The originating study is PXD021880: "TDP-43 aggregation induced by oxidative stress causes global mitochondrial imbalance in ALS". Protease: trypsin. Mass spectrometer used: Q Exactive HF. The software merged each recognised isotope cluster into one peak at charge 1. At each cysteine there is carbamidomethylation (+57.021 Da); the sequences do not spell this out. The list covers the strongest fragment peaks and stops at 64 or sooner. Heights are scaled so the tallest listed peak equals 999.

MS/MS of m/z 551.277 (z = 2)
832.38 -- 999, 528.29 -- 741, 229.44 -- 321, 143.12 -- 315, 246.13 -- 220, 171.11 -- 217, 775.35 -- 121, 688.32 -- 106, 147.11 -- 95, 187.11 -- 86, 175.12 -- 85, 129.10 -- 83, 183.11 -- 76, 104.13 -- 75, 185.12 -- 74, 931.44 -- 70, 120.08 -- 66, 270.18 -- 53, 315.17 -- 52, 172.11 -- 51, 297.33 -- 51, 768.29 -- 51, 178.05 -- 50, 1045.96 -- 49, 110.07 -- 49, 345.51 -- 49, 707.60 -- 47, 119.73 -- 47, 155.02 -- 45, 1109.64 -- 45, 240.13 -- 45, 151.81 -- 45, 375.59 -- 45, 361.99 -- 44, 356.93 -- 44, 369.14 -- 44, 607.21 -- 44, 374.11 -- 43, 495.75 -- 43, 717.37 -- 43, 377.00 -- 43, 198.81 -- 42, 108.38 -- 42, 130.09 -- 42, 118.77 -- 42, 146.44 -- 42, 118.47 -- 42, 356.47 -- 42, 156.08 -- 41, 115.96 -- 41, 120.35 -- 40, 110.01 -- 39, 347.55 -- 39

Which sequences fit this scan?
1. GLVGSCPGQAR: 99%

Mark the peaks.
ion	m/z
y8	832.38
y5	528.29
a2	143.12
b2	171.11
y7	775.35
y6	688.32
y1	175.12
y9	931.44
b3	270.18

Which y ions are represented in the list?
y1, y5, y6, y7, y8 and y9.